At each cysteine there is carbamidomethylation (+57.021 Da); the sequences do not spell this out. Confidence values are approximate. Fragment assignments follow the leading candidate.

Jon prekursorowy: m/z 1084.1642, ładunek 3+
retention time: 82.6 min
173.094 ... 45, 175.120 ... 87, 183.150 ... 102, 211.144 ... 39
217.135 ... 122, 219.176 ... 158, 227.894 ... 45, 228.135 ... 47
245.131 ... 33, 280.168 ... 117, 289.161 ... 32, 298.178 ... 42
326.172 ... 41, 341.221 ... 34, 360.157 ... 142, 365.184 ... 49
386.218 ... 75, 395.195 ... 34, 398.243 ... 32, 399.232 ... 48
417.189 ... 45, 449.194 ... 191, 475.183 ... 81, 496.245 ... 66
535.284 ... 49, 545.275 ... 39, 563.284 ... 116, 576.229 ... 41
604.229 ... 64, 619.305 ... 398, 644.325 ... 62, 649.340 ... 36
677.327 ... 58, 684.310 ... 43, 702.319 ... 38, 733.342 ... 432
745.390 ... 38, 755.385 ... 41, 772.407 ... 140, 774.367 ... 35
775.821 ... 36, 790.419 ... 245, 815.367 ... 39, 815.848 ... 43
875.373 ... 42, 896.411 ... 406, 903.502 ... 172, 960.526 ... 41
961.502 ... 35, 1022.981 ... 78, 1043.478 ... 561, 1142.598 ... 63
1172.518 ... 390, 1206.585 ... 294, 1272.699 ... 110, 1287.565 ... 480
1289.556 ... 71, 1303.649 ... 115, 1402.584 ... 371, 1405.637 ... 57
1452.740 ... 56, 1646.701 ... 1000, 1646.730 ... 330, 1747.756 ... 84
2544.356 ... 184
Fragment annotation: 175.12 is y1 +R | 289.16 is y2 +N | 449.19 is y3 +C | 619.31 is y5 +GL | 733.34 is y6 +N | 896.41 is y7 +Y | 1043.48 is y8 +F | 1172.52 is y9 +E | 1287.57 is y10 +N(deam) | 1402.58 is y11 +D | 1646.70 is y13 +PF | 1747.76 is y14 +T | 1022.98 is y17++ +PLS | 173.09 is b2 +TA | 563.28 is b6 | 677.33 is b7 +N | 790.42 is b8 +I | 903.50 is b9 +L | 960.53 is b10 +G | 1206.59 is b12 +MD | 1303.65 is b13 +P | 545.28 is b6-H2O | 772.41 is b8-H2O | 649.34 is a7 | 183.15 is PL-CO internal | 211.14 is PL internal | 217.14 is PF-CO internal | 228.14 is IN internal | 245.13 is PF internal | 280.17 is PLS-H2O internal | 298.18 is PLS internal | 326.17 is DPL internal | 341.22 is INI internal | 360.16 is PFD internal | 398.24 is GINI internal | 475.18 is PFDN(deam) internal | 604.23 is PFDN(deam)E internal
Proposed sequence: TAGYGINILGMDPLSTPFDN(deam)EFYNGLCNR
Confidence: 0.99
Alternatives: none found
Elemental formula: C143H212N36O47S2
Precursor error: -1.2 ppm
Explained intensity: 78%
Bond coverage: 20 of 28
Source protein: Complement component C9 (C9, P02748)
Location: 155-183
Protein's organism: Homo sapiens
Order not fixed by the main ion series: T1-A2, G3-I6, M11-D12, L14-S15, P17-F18, G25-L26

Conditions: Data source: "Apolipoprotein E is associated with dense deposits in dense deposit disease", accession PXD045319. The sample under study is from Homo sapiens. Peptides were generated by digestion with trypsin.